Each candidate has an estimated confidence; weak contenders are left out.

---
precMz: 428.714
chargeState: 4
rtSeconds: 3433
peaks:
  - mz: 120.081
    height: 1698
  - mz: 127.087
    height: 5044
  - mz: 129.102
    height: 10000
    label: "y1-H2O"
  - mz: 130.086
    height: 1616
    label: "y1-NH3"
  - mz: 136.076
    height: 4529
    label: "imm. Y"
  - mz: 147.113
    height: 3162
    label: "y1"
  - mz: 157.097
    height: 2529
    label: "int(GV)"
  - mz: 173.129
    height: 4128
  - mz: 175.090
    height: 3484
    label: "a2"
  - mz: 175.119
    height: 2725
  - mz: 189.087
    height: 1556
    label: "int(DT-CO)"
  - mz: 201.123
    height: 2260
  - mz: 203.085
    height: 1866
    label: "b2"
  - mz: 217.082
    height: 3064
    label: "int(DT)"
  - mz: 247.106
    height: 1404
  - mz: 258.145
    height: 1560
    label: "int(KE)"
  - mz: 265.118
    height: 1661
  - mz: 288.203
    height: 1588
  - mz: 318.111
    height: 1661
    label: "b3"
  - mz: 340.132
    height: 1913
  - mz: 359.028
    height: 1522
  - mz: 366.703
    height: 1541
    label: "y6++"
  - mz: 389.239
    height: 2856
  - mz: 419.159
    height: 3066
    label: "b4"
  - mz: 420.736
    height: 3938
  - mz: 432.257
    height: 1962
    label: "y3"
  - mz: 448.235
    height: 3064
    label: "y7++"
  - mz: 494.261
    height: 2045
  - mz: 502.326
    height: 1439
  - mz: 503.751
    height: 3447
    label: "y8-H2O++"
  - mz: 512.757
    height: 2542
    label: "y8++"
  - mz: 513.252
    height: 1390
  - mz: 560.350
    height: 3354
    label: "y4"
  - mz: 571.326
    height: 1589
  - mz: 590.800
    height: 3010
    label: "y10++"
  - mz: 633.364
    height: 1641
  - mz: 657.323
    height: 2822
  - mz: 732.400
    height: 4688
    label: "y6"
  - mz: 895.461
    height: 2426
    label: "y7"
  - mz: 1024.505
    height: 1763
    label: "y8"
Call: AMDTLGVEYGDKERK
Certainty: confident, 99%
Modified residues: none; Chemical formula: C72H118N20O26S; Protein match: Guanine nucleotide-binding protein G(o) subunit alpha (Gnao1, P18872); Order taken from the database: A1-M2, G6-V7, G10-D11, E13-R14

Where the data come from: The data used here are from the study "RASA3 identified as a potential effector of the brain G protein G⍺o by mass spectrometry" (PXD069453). The material is from Mus musculus. Recorded for this sample: material: whole brain lysate immunoprecipitate; treatment: anti-Gαo IP, GDP; dose: 100 µM nucleotide; extract: gel plug in-gel tryptic digest. Digestion protease: trypsin. Source instrument: Q Exactive Plus.